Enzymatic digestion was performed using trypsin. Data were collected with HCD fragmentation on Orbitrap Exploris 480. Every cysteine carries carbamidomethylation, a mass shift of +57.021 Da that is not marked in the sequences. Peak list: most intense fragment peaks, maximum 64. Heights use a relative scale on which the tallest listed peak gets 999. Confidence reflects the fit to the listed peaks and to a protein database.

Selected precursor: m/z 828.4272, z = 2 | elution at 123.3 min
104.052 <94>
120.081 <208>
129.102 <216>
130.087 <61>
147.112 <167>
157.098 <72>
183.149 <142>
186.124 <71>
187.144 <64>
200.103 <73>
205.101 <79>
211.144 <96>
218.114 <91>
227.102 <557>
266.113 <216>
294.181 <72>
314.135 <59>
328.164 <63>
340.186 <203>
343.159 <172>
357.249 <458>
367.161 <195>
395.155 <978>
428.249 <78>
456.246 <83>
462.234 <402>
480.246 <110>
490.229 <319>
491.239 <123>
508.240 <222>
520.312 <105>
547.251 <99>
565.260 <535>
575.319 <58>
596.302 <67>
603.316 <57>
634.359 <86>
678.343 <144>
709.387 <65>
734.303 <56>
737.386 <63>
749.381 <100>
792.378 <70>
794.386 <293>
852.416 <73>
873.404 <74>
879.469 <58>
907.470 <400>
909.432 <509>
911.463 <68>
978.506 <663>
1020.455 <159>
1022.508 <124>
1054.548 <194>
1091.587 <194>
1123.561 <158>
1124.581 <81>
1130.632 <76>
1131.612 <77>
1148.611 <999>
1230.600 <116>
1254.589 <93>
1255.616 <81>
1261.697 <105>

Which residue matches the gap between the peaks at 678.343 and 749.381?
For a gap of 71.038, the match is alanine (A), with residue mass 71.037.

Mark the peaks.
129.102 [y1-H2O]; 130.087 [y1-NH3]; 147.112 [y1]; 183.149 [int(PL-CO)]; 211.144 [int(PL)]; 227.102 [int(PE)]; 266.113 [b3]; 340.186 [int(PEL)]; 357.249 [y3]; 367.161 [a4]; 395.155 [b4]; 480.246 [a5]; 490.229 [b5-H2O]; 508.240 [b5]; 520.312 [y4]; 547.251 [b6-H2O]; 565.260 [b6]; 634.359 [y5]; 678.343 [b7]; 749.381 [b8]; 794.386 [y6]; 907.470 [y7]; 978.506 [y8]; 1091.587 [y9]; 1148.611 [y10]; 1261.697 [y11]

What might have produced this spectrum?
* (pyro)-QGPELGLALCNYPLK - 99%
Looks chimeric with: TGKPWGMDFPIMTIGDFVDTQK (3+, m/z 828.73): 737.386 [y6]; 909.432 [y8]; 1020.455 [b9]; 1022.508 [y9]; 1123.561 [y10]; 1230.600 [b11]